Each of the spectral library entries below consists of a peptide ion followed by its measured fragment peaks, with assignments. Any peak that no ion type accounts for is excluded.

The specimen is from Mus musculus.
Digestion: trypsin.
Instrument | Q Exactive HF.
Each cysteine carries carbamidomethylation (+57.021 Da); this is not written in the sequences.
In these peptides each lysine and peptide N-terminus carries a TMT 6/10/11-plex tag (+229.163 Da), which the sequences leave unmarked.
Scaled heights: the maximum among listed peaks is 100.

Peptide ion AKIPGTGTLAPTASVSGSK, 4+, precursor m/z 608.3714
155.082: 4 (int(PG)), 159.113: 9 (int(SV-CO)), 169.097: 4 (int(AP)), 171.113: 13 (int(PT-CO)), 181.097: 17 (int(PT-H2O)), 187.108: 4 (int(SV)), 199.108: 11 (int(PT)), 230.170: 43 (cleaved tag),
252.134: 8 (int(APT-H2O)), 270.145: 4 (int(APT)), 273.213: 8 (a1), 301.208: 4 (b1), 329.736: 4 (b2 2+), 357.178: 3 (int(PTAS)), 376.276: 20 (y1), 386.279: 15 (b3 2+),
463.309: 18 (y2), 513.840: 8 (b6 2+), 520.330: 37 (y3), 542.350: 21 (b7 2+), 583.869: 26 (b8-H2O 2+), 589.351: 6 (y4-H2O), 592.875: 100 (b8 2+), 640.411: 15 (b9-H2O 2+),
649.417: 66 (b9 2+), 658.466: 11 (b2), 684.935: 55 (b10 2+), 688.420: 3 (y5-H2O), 706.433: 7 (y5), 743.554: 4 (a3), 771.551: 13 (b3), 774.978: 3 (b12-H2O 2+),
793.464: 7 (y6), 1184.743: 5 (b8), 1297.819: 3 (b9), 1368.864: 5 (b10)
Assignment confidence: 99%